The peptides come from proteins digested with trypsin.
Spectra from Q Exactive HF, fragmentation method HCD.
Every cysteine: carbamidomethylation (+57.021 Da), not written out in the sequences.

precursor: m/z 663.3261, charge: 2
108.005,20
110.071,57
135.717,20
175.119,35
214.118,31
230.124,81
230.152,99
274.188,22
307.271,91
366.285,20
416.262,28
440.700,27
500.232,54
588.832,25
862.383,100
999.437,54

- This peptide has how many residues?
  11 residues long.

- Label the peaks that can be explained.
  m/z 110.071: imm(H)
m/z 175.119: y1
m/z 214.118: b2
m/z 416.262: y3
m/z 500.232: y8++
m/z 862.383: y7
m/z 999.437: y8

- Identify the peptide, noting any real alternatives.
  VNLHDESDLQR
Probability: 99%
Competing matches: -

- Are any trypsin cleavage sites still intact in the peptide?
  Missed cleavages: none.

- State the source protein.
  Putative cuticular protein (A0A0K8RP08), residues 148 to 158.